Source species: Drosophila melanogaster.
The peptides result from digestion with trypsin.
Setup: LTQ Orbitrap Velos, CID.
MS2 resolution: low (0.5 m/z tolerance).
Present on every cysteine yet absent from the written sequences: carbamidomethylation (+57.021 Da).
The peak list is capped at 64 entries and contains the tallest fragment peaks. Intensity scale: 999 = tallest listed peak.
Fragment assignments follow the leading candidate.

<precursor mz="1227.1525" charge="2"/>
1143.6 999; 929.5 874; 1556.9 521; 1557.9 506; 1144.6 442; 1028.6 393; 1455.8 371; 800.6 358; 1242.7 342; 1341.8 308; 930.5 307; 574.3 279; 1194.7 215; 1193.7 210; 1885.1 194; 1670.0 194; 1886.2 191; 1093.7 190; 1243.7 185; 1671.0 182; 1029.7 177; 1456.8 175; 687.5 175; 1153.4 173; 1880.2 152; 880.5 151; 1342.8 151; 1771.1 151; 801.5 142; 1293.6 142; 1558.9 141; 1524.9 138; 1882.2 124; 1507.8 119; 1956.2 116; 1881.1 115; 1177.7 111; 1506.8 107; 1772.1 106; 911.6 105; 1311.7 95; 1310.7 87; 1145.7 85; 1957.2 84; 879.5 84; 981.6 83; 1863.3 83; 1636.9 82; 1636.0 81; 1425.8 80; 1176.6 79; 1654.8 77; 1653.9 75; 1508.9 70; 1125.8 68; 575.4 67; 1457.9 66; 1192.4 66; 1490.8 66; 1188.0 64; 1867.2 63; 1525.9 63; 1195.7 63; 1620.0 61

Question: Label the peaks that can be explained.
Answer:
ion	m/z
y5	574.3
y6	687.5
y7	800.6
y8	929.5
y9	1028.6
y10	1143.6
y11	1242.7
y12	1341.8
y13	1455.8
y14	1556.9
y15	1670.0
y16	1771.1
y17	1885.1
y18	1956.2
b13	1310.7
b14	1425.8
b15	1524.9
b16	1653.9
b18	1880.2
y8-H2O	911.6
y17-H2O	1867.2
y21-H2O++	1125.8
b9-H2O	879.5
b9-NH3	880.5
b10-NH3	981.6
b12-H2O	1193.7
b12-NH3	1194.7
b13-NH3	1293.6
b15-H2O	1506.8
b15-NH3	1507.8
b16-H2O	1636.0
y5 isotope	575.4
y7 isotope	801.5
y8 isotope	930.5
y9 isotope	1029.7
y10 isotope	1144.6
b12-NH3 isotope	1195.7
y11 isotope	1243.7
y12 isotope	1342.8
y13 isotope	1456.8
b15-NH3 isotope	1508.9
b15 isotope	1525.9
y14 isotope	1557.9
b16 isotope	1654.8
y15 isotope	1671.0
y16 isotope	1772.1
b18 isotope	1881.1
y17 isotope	1886.2
y18 isotope	1957.2

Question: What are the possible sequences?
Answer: GQIQAANTLTNVVDVELINDGIR (prob. 0.99)